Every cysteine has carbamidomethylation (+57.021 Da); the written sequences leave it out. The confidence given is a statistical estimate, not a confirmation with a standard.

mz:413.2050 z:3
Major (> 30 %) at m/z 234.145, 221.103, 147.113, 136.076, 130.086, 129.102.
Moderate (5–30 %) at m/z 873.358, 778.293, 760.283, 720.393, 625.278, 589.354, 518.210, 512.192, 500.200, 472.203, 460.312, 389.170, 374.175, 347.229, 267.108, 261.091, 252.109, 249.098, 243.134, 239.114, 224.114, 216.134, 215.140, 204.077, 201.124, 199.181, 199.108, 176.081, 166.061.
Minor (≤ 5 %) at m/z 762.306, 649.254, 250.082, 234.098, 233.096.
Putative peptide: EHGGHMEIISK
Confidence: 99%
Chemical formula: C52H84N16O17S; Theoretical neutral mass: 1236.5921 Da; Precursor error: +0.9 ppm; Matched intensity: 77%; Backbone bonds with an ion: 7 of 10; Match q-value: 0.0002; Precursor neutral mass: 1236.593 Da; Stretches of unproven order: E1-H2, G3-H5
Peak assignments:
ion	m/z
y1-H2O	129.102
y1-NH3	130.086
y2	234.145
y1	147.113
b2-H2O	249.098
y2-H2O	216.134
y3	347.229
b7-H2O	760.283
b2	267.108
b5-H2O	500.200
internal-HGG	252.109
internal-ME	261.091
b5	518.210
y5	589.354
y4	460.312
internal-EI	243.134
b7	778.293
b8-H2O	873.358
internal-EI-CO	215.140
y6	720.393
internal-MEI	374.175
internal-HGGH	389.170
internal-IS	201.124
a2	239.114
internal-ME-CO	233.096
b6	649.254

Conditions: Digestion protease: trypsin. The peptide ions were fragmented by HCD; the mass spectrometer was Q Exactive HF.